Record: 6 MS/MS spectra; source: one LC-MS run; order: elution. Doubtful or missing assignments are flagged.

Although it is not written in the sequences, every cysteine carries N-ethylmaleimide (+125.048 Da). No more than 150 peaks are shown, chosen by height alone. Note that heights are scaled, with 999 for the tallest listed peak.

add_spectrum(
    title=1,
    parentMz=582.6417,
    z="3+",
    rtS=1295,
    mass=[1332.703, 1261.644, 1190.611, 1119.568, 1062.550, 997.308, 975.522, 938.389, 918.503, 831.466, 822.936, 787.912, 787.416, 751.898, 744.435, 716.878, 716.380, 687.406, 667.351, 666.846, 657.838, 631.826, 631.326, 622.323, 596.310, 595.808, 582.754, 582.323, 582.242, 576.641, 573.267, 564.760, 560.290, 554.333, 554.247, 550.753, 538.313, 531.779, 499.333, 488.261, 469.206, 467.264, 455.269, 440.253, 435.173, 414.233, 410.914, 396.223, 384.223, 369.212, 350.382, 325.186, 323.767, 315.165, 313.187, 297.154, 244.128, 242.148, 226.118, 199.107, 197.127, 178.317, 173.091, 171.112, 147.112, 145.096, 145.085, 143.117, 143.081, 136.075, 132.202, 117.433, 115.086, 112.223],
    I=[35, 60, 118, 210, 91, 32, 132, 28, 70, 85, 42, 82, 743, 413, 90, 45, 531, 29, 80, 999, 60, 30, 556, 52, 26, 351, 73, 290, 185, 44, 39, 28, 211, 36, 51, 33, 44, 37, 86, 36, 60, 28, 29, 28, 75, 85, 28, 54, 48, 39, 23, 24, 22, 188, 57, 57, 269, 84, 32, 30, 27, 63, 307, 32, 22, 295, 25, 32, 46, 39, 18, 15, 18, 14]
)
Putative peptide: TAAAVAAAGSGSSGSTPVRK (confident, 99%)
Cleavages seen: 16 of 19; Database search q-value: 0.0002
Interpreted peaks:
- y15 2+, 666.85
- y18 2+, 787.42
- y14 2+, 631.33
- y16 2+, 716.38
- y17 2+, 751.90
- y13 2+, 595.81
- b2, 173.09
- a2, 145.10
- b3, 244.13
- y12 2+, 560.29
- y12, 1119.57
- b4, 315.17
- y10, 975.52
- y13, 1190.61
- y11, 1062.55
- y7, 744.44
- y4, 499.33
- b5, 414.23
- y8, 831.47
- int AAV, 242.15
- y18 2+ 13C, 787.91
- y15 2+ 13C, 667.35
- y9, 918.50
- y14, 1261.64
- y15-H2O 2+, 657.84
- b4-H2O, 297.15
- int AAAV, 313.19
- b5-H2O, 396.22
- y14-H2O 2+, 622.32
- int AA, 143.08
- y16 2+ 13C, 716.88
- prec-H2O 3+, 576.64
- y19 2+, 822.94
- y11 2+, 531.78
- y10 2+, 488.26
- int AV, 171.11
- int AV-CO, 143.12
- b3-H2O, 226.12
- y14 2+ 13C, 631.83
- int TP, 199.11
- y6, 687.41
- b6-H2O, 467.26
- int PV, 197.13
- y13 2+ 13C, 596.31
- y1, 147.11
- int AA-CO, 115.09

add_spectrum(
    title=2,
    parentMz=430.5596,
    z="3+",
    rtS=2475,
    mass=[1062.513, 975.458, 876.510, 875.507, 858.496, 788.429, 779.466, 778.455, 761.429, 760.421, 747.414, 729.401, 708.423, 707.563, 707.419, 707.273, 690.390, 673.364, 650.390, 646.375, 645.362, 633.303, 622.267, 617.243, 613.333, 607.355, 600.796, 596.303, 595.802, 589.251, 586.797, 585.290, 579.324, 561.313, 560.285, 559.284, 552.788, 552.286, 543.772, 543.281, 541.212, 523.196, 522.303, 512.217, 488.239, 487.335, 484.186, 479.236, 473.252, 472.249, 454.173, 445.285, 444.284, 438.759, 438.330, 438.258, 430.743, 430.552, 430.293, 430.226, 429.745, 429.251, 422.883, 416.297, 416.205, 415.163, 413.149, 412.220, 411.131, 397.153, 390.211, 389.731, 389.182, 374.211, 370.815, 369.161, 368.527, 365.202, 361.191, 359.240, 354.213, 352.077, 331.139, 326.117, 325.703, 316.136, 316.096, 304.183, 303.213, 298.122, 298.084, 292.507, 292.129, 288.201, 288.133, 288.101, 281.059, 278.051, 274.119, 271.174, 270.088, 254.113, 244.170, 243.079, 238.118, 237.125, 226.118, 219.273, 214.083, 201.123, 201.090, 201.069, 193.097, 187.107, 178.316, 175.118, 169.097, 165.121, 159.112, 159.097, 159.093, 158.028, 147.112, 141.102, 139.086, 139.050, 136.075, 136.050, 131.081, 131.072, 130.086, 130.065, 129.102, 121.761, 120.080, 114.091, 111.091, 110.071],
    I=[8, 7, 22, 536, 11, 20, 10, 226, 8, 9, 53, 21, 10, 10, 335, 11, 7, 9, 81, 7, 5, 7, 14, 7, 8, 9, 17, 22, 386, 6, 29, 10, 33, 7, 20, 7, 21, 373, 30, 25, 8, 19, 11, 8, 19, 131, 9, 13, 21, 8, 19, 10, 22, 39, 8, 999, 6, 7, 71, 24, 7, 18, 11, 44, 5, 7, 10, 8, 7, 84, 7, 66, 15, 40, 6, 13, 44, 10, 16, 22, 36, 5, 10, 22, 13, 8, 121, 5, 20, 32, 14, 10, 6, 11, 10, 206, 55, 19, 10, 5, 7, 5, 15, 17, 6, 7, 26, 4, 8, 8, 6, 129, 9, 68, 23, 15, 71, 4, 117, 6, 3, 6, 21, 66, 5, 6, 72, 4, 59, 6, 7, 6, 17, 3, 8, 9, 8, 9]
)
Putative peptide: VSCPAGYALRK (confident, 99%)
Cleavages seen: 10 of 10; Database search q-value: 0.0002
Interpreted peaks:
- y8 2+, 438.26
- y8, 875.51
- y10 2+, 595.80
- y9 2+, 552.29
- y6, 707.42
- y7, 778.46
- int SC-CO, 288.10
- y4, 487.34
- int SC, 316.10
- a2, 159.11
- b3-H2O, 397.15
- imm(Y), 136.08
- b2-H2O, 169.10
- b2, 187.11
- y7 2+, 389.73
- y9 3+, 368.53
- y3, 416.30
- y8 2+ 13C, 438.76
- y6 2+, 354.21
- int CP-CO, 298.12
- y9-NH3 2+, 543.77
- y10-H2O 2+, 586.80
- int PAG, 226.12
- y8 13C, 876.51
- y10 2+ 13C, 596.30
- int CP, 326.12
- y9 2+ 13C, 552.79
- y1, 147.11
- y2, 303.21
- int CPAG, 454.17
- y1-H2O, 129.10
- int PAGY, 389.18
- y4 2+, 244.17
- int SC-H2O, 298.08
- b6-H2O, 622.27
- y5 2+, 325.70
- y8 3+, 292.51
- y6 13C, 708.42
- int SCP, 413.15
- int SCPA, 484.19
- b4, 512.22
- y1-NH3, 130.09
- y6-NH3, 690.39
- b3, 415.16
- int AGY, 292.13

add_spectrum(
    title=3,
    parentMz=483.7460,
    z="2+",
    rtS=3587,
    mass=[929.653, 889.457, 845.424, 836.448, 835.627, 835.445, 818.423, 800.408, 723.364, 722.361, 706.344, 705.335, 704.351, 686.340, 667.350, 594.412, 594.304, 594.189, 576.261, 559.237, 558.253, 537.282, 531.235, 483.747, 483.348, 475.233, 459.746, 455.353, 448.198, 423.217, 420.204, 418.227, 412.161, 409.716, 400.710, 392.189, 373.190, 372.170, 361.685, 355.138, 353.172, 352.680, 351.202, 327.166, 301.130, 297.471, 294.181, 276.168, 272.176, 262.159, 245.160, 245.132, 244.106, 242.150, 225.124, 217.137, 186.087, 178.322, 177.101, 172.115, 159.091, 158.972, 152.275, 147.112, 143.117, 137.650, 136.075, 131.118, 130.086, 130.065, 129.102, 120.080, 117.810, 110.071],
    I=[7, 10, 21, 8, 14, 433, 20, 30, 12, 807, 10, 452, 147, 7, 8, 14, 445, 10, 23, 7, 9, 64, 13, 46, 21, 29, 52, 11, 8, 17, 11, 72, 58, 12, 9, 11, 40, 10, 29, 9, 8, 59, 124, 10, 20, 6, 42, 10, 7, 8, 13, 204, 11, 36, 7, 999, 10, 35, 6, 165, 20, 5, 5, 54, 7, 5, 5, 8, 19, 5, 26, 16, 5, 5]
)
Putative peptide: MLQGWGFK (confident, 99%)
Cleavages seen: 7 of 7; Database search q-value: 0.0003
Interpreted peaks:
- a2, 217.14
- y6, 722.36
- y6-NH3, 705.34
- y5, 594.30
- y7, 835.45
- b2, 245.13
- y3, 351.20
- y7 2+, 418.23
- y4, 537.28
- y1, 147.11
- prec 2+, 483.75
- y2, 294.18
- b3, 373.19
- int LQ, 242.15
- y6 2+, 361.69
- prec-NH3 2+, 475.23
- y1-H2O, 129.10
- y7-NH3, 818.42
- imm(W), 159.09
- int GWG, 301.13
- y1-NH3, 130.09
- imm(F), 120.08
- y7-NH3 2+, 409.72
- y6 13C, 723.36
- int GW, 244.11
- y6-NH3 13C, 706.34
- y2-H2O, 276.17
- int QG, 186.09
- int GWGF, 448.20
- y7 13C, 836.45
- y6-NH3 2+, 353.17

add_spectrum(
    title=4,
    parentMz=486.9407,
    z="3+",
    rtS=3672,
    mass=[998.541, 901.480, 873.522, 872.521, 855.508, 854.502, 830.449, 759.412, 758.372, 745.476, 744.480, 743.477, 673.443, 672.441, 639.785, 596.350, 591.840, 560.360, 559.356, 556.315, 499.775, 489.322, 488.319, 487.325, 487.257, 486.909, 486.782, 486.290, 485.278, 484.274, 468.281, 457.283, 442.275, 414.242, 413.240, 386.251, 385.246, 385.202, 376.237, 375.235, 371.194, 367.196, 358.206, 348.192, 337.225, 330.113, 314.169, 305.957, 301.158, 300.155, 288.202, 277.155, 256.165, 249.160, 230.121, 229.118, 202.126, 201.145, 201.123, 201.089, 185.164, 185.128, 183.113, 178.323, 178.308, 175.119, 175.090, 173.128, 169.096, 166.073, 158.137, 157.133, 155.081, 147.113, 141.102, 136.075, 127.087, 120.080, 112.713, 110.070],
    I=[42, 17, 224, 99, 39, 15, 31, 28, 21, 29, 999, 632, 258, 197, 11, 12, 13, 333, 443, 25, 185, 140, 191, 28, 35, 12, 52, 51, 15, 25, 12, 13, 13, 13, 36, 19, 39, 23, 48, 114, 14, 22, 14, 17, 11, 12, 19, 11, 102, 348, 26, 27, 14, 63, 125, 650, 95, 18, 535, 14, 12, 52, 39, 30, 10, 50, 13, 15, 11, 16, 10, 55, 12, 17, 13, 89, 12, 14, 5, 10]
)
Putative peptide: YLALPAAYLAHQK (fairly confident, 90%)
Cleavages seen: 8 of 12; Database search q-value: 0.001
Interpreted peaks:
- y9 2+, 499.78
- imm(Y), 136.08
- a2, 249.16
- y9, 998.54
- y7, 830.45
- y6, 759.41
- b2, 277.16
- y10 2+, 556.32
- b3, 348.19
- y8, 901.48
- y1, 147.11
- y11 2+, 591.84
- y5, 596.35
- imm(H), 110.07
Probably co-isolated: VEALALSIR, 2+, precursor 486.30. Ions: y1 175.12, b2 229.12, y2 288.20, b3 300.16, y3 375.24, b4 413.24, b5 484.27, y4 488.32, y5 559.36, y6 672.44, y7 743.48, y8 872.52

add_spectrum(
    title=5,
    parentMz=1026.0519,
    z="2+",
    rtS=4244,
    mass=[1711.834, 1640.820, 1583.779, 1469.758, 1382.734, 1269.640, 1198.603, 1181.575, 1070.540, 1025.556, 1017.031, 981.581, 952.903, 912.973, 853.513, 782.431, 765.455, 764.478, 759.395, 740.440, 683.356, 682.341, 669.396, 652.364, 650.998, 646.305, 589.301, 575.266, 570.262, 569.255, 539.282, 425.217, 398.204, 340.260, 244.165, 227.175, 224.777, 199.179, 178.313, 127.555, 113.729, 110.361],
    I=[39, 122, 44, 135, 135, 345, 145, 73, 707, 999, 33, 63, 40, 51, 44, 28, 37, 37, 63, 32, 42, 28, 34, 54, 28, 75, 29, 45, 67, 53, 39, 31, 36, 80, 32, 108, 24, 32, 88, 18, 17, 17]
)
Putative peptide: LILAGNSLAQPDVIASDEPK (confident, 99%)
Cleavages seen: 13 of 19; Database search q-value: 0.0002
Interpreted peaks:
- y10, 1070.54
- y12, 1269.64
- y11, 1198.60
- y13, 1382.73
- y14, 1469.76
- y16, 1640.82
- b2, 227.18
- b3, 340.26
- y6, 646.31
- y11-NH3, 1181.58
- b10, 981.58
- y7, 759.40
- b7-NH3, 652.36
- y18 2+, 912.97
- y5, 575.27
- y15, 1583.78
- b9, 853.51
- y13-NH3 2+, 683.36
- y17, 1711.83
- b8-NH3, 765.46
- b8-H2O, 764.48
- b7, 669.40
- prec-H2O 2+, 1017.03
- a2, 199.18
- y2, 244.17

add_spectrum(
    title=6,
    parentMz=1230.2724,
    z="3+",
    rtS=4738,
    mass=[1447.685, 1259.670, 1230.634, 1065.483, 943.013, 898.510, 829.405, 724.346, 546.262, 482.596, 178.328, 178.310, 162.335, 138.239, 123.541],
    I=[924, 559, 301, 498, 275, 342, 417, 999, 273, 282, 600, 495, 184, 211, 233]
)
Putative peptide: AALALSQSRPTYPASESVSDPLPWVQDEVASSSSR (tentative, 60%); alternatively none of these (tentative, 40%)
Interpreted peaks:
- y13 2+, 724.35
- y13, 1447.69
- b12, 1259.67
- y10, 1065.48
- y15 2+, 829.41
- b9, 898.51

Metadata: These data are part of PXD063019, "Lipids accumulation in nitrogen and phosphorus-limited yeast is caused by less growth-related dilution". The study covers Yarrowia lipolytica and Rhodotorula toruloides. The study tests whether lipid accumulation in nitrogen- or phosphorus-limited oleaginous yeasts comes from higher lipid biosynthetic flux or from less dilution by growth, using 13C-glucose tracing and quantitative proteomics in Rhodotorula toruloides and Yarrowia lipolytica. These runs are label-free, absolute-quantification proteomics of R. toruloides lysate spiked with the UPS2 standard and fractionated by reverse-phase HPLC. The sample: strain: IFO0880; material: cells; method: label-free data-dependent acquisition, Orbitrap Fusion Lumos. Protease: trypsin. The spectra were recorded with HCD fragmentation.